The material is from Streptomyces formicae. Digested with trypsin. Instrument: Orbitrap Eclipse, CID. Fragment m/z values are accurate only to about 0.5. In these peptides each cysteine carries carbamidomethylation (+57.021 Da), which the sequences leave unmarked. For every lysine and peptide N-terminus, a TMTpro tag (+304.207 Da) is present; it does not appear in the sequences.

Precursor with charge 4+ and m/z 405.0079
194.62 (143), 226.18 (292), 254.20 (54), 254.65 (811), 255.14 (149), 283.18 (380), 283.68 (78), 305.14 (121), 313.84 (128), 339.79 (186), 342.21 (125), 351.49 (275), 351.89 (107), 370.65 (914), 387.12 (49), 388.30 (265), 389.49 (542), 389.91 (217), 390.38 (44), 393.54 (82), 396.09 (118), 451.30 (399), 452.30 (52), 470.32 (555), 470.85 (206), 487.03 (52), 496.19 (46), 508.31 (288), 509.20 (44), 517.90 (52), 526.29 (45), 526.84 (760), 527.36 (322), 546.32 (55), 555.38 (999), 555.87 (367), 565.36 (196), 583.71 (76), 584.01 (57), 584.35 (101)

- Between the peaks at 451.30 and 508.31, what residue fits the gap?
  They sit 57.01 apart, and that matches glycine (G) (residue mass 57.02).

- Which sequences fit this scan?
  RVHLELGGK, probability 0.98

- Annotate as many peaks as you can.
  226.18  y1++
254.65  y2++
283.18  y3++
339.79  y4++
351.89  b6+++
370.65  b7+++
451.30  y1
452.30  y1 M+1
470.32  b5++
508.31  y2
509.20  y2 M+1
517.90  b6-H2O++
526.84  b6++
546.32  b7-H2O++
555.38  b7++
565.36  y3
584.35  b8++

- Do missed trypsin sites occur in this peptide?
  1 altogether: after R1.

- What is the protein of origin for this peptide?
  4-aminobutyraldehyde dehydrogenase (KY5_5811, A0A291QGJ3), residues 247 to 255 (shared; other genes: 1).

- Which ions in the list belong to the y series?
  y1, y2, y3 and y4.

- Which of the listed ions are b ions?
  b5, b6, b7 and b8.